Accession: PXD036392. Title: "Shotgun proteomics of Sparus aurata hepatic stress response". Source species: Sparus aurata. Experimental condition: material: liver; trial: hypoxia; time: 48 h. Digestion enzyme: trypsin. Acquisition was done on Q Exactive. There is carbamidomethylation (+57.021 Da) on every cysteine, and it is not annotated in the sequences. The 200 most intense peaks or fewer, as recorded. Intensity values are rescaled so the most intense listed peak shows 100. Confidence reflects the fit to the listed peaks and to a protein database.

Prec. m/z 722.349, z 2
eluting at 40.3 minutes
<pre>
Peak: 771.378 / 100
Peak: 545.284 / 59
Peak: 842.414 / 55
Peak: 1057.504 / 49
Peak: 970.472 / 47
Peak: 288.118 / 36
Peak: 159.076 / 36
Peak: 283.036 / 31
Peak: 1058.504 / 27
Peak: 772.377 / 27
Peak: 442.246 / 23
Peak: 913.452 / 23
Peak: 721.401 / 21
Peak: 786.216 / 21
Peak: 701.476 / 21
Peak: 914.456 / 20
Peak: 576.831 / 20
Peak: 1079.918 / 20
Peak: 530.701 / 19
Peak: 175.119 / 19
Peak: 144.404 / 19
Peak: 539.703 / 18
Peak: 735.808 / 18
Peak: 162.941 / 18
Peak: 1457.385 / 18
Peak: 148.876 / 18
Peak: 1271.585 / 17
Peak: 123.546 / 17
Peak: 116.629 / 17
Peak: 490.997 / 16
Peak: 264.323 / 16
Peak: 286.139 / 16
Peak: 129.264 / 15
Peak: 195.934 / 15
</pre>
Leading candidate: TGEVSGAAPEPCIR - confident
Chemical formula: C59H98N18O22S; Calculated mass: 1442.6824 Da; Intensity explained: 56%; Bonds covered: 9 of 13; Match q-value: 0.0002; Protein match: Butyrophilin subfamily 1 member A1-like (LOC115583264, A0A671UH47); Protein positions: 133-146; Neutral mass: 1442.683 Da; Order not fixed by the main ion series: T1-G2, P9-E10, P11-I13
Peak assignments: y6 at 771.38 | y4 at 545.28 | y7 at 842.41 | y10 at 1057.50 | y9 at 970.47 | b3 at 288.12 | b2 at 159.08 | y10 isotope at 1058.50 | y6 isotope at 772.38 | y8 at 913.45 | y8 isotope at 914.46 | y1 at 175.12 | internal GEV at 286.14